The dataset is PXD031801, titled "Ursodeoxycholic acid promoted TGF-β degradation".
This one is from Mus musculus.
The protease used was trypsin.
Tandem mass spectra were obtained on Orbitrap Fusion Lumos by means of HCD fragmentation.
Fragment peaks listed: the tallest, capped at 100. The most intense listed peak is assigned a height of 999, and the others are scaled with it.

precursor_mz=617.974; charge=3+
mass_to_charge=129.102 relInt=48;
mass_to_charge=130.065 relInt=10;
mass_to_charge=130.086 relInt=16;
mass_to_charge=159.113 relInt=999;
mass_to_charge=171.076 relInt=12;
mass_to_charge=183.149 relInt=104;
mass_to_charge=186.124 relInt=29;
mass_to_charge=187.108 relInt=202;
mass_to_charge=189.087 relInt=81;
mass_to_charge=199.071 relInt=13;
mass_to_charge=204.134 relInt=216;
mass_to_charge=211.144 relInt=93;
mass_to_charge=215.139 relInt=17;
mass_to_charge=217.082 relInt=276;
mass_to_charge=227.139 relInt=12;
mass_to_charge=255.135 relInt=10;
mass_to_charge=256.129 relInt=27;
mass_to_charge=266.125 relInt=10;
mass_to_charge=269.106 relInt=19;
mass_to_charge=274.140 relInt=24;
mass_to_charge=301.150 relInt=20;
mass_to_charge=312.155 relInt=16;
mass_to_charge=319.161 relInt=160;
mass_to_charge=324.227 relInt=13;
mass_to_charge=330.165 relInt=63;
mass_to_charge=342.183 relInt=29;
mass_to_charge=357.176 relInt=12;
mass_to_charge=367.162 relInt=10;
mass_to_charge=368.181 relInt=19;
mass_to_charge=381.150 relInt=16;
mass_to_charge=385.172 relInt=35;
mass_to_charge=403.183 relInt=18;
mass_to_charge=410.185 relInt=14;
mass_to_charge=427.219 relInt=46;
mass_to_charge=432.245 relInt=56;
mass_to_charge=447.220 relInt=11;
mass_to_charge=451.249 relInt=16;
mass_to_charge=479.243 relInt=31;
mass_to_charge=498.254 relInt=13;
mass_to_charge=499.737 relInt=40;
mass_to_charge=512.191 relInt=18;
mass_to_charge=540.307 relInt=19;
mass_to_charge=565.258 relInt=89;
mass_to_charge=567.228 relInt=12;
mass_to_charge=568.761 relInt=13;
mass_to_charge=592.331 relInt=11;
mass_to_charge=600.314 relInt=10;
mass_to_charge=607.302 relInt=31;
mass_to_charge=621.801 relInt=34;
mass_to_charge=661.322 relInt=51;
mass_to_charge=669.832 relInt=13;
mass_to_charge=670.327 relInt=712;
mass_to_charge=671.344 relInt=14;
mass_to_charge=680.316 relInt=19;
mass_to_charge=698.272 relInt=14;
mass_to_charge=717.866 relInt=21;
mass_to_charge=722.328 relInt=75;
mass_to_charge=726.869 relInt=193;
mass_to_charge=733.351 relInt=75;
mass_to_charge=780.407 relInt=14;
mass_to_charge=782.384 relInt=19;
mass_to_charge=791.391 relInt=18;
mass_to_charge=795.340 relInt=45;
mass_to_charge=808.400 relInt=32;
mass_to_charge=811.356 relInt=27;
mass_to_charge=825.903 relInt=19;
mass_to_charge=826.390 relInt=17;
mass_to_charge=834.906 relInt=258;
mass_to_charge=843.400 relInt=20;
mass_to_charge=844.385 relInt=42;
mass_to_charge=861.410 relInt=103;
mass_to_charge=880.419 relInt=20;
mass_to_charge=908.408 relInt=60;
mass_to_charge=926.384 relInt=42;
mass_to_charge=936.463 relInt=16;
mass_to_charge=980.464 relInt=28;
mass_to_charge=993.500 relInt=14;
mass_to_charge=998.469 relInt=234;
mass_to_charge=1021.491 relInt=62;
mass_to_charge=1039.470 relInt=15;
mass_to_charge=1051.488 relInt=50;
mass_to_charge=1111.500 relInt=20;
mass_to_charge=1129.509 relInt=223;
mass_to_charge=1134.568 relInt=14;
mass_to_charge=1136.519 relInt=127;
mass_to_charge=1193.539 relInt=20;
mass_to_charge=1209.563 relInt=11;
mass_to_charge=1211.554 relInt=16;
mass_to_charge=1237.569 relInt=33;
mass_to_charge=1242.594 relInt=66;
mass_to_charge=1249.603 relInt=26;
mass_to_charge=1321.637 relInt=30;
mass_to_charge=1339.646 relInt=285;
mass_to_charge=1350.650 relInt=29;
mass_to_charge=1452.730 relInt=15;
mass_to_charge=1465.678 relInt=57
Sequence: STTP[Oxidation]KEM[Oxidation]TLDQKSPEK
Estimated confidence: low, 40%
Marked peaks:
129.102	y1-H2O
130.086	y1-NH3
171.076	b2-H2O
187.108	y3++
189.087	b2
385.172	b4-H2O
403.183	b4
568.761	b10++
661.322	y11++
908.408	b8
993.500	a9
1021.491	b9
1136.519	b10
1321.637	y11